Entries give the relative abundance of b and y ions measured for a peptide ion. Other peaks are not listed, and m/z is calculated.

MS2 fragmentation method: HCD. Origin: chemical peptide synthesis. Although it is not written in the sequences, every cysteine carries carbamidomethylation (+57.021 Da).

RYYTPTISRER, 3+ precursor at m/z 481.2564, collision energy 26
[175.119, 500] y1
[230.635, 30] y3++
[274.151, 50] y4++
[292.645, 40] b4++
[304.162, 60] y2
[320.172, 40] b2
[330.693, 60] y5++
[341.171, 20] b5++
[391.695, 50] b6++
[429.743, 150] y7++
[480.267, 50] y8++
[483.235, 120] b3
[547.295, 130] y4
[561.799, 160] y9++
[569.804, 110] b9++
[584.283, 430] b4
[634.325, 670] b10++
[643.330, 1000] y10++
[660.379, 60] y5
[782.383, 220] b6
[858.479, 30] y7

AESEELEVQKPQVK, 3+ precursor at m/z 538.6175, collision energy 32
[147.113, 160] y1
[201.087, 532] b2
[246.181, 85] y2
[413.761, 96] y7++
[471.293, 585] y4
[478.282, 128] y8++
[534.824, 245] y9++
[663.867, 138] y11++
[707.383, 1000] y12++
[727.446, 277] y6
[771.904, 106] y13++
[826.515, 415] y7
[955.557, 372] y8
[1068.641, 160] y9
[1197.684, 74] y10

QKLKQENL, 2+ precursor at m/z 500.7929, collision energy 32
[132.102, 525] y1
[246.145, 458] y2
[257.161, 136] b2
[370.245, 458] b3
[375.187, 51] y3
[378.224, 102] b6++
[435.246, 881] b7++
[436.764, 203] y7++
[498.340, 51] b4
[503.246, 153] y4
[631.341, 831] y5
[744.425, 1000] y6
[755.441, 136] b6
[869.484, 136] b7
[872.520, 153] y7

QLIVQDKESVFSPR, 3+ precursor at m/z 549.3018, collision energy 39
[175.119, 610] y1
[242.150, 340] b2
[272.172, 340] y2
[303.174, 40] y5++
[355.234, 80] b3
[359.204, 430] y3
[475.259, 100] y8++
[506.272, 1000] y4
[532.772, 60] y9++
[596.801, 50] y10++
[605.341, 320] y5
[646.336, 150] y11++
[692.373, 960] y6
[702.878, 50] y12++
[759.420, 30] y13++
[821.415, 650] y7
[949.510, 240] y8
[1064.537, 330] y9
[1192.596, 130] y10
[1291.664, 40] y11

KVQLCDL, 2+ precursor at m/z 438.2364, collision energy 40
[132.102, 1000] y1
[228.171, 210] b2
[247.129, 390] y2
[356.229, 920] b3
[407.159, 160] y3
[469.313, 480] b4
[629.344, 60] b5
[744.371, 270] b6

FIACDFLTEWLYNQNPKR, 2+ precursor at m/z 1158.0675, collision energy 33
[175.119, 290] y1
[261.160, 470] b2
[332.197, 270] b3
[400.267, 460] y3
[514.310, 260] y4
[607.254, 210] b5
[754.323, 120] b6
[756.411, 550] y6
[919.474, 860] y7
[992.473, 70] y15++
[1032.558, 690] y8
[1218.638, 1000] y9
[1347.680, 470] y10
[1448.728, 810] y11
[1561.812, 200] y12

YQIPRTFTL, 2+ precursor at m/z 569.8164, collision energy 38
[132.102, 60] y1
[233.150, 50] y2
[292.129, 520] b2
[405.213, 10] b3
[637.367, 40] y5
[734.420, 1000] y6
[759.415, 10] b6
[847.504, 510] y7
[906.483, 20] b7
[975.562, 80] y8

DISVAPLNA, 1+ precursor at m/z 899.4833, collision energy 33
[204.098, 420] y2
[229.118, 160] b2
[316.150, 230] b3
[317.182, 130] y3
[414.235, 1000] y4
[415.219, 90] b4
[485.272, 240] y5
[486.256, 80] b5
[583.309, 20] b6

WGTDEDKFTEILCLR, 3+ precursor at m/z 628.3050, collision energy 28
[175.119, 80] y1
[244.108, 120] b2
[281.163, 100] y4++
[288.203, 70] y2
[337.705, 80] y5++
[345.156, 40] b3
[448.234, 440] y3
[452.750, 10] y7++
[460.183, 10] b4
[540.735, 10] b9++
[561.318, 770] y4
[589.225, 10] b5
[590.331, 80] y9++
[605.257, 50] b10++
[647.845, 120] y10++
[674.402, 420] y5
[704.252, 20] b6
[712.366, 140] y11++
[769.880, 250] y12++
[803.444, 330] y6
[820.403, 500] y13++
[832.347, 40] b7
[848.914, 1000] y14++
[904.492, 290] y7
[979.416, 10] b8
[1051.560, 160] y8
[1080.463, 10] b9
[1209.506, 50] b10

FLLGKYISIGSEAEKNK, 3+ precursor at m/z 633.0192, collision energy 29
[147.113, 47] y1
[261.160, 744] b2
[295.169, 23] y5++
[359.690, 23] y6++
[374.244, 70] b3
[389.251, 93] y3
[403.206, 116] y7++
[431.717, 256] y8++
[461.773, 47] b8++
[488.259, 116] y9++
[518.293, 70] y4
[531.775, 70] y10++
[559.360, 23] b5
[588.317, 23] y11++
[589.330, 209] y5
[590.342, 70] b11++
[669.849, 93] y12++
[718.373, 93] y6
[722.424, 70] b6
[733.896, 70] y13++
[762.407, 512] y14++
[805.405, 163] y7
[818.949, 1000] y15++
[835.508, 70] b7
[862.427, 558] y8
[875.491, 140] y16++
[922.540, 209] b8
[975.511, 70] y9
[1035.624, 47] b9
[1062.543, 140] y10
[1092.645, 23] b10
[1175.627, 47] y11

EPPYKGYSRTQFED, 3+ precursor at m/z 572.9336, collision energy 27
[134.045, 1000] y1
[227.103, 43] b2
[263.087, 120] y2
[410.156, 65] y3
[615.314, 174] b5
[615.791, 98] y10++
[654.323, 76] b11++
[697.323, 76] y11++
[727.857, 120] b12++
[745.849, 826] y12++
[792.378, 65] b13++
[794.376, 33] y13++
[882.395, 54] y7
[1102.480, 43] y9
[1230.575, 22] y10

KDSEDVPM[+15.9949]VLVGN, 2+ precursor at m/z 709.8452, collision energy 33
[133.061, 350] y1
[190.082, 120] y2
[244.129, 100] b2
[289.151, 220] y3
[331.161, 30] b3
[386.180, 400] b7++
[402.235, 70] y4
[459.697, 790] b8++
[460.204, 360] b4
[509.232, 250] b9++
[565.774, 90] b10++
[575.231, 160] b5
[615.308, 40] b11++
[674.299, 1000] b6
[745.391, 110] y7
[918.387, 650] b8
[1017.456, 730] b9
[1130.540, 250] b10
[1229.608, 30] b11

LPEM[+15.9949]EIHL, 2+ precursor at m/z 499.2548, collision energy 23
[211.144, 40] b2
[269.161, 40] y2
[382.245, 30] y3
[394.186, 10] y6++
[433.707, 200] b7++
[442.713, 1000] y7++
[511.287, 10] y4
[616.265, 40] b5
[658.323, 30] y5
[729.349, 30] b6
[787.365, 100] y6
[866.408, 20] b7
[884.418, 110] y7

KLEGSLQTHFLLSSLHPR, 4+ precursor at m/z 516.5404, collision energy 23
[205.119, 267] y3++
[242.186, 133] b2
[272.172, 533] y2
[305.177, 67] y5++
[348.693, 133] y6++
[402.896, 67] y10+++
[409.231, 467] y3
[436.579, 133] y11+++
[497.769, 200] b9++
[522.315, 133] y4
[535.311, 267] y9++
[564.978, 267] y15+++
[571.304, 133] b10++
[597.997, 467] b16+++
[603.841, 200] y10++
[607.992, 533] y16+++
[609.347, 133] y5
[627.846, 200] b11++
[645.686, 1000] y17+++
[654.365, 200] y11++
[684.388, 133] b12++
[696.379, 200] y6
[718.394, 133] y12++
[727.904, 67] b13++
[771.420, 267] b14++
[827.962, 133] b15++
[846.963, 333] y15++